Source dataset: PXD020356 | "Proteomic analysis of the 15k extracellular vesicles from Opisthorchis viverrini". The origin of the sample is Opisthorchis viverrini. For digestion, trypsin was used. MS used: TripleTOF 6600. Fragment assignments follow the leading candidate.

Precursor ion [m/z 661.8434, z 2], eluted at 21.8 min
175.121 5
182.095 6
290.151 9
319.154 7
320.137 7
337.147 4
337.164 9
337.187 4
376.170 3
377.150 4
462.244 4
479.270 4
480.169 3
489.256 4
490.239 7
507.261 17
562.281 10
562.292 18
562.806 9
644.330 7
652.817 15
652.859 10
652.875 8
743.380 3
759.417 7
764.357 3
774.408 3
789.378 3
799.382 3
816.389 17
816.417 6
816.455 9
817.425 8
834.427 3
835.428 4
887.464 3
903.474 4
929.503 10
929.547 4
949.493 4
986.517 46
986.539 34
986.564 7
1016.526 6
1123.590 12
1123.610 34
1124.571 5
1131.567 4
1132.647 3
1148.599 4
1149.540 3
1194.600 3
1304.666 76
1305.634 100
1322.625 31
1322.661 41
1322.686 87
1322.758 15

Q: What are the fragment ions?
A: y1 (175.121), b2-H2O (182.095), y2 (290.151), b3-H2O (319.154), b3-NH3 (320.137), b3 (337.164), b4-H2O (376.170), b4-NH3 (377.150), a5 (479.270), b5-H2O (489.256), b5-NH3 (490.239), b5 (507.261), y10++ (562.292), y7-NH3 (799.382), y7 (816.417), b9-NH3 (887.464), y8 (929.503), y9 (986.517), b10-NH3 (1016.526), y10 (1123.590), y11 (1194.600)

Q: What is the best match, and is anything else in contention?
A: {"QAHGIGNILEDR": "99%"}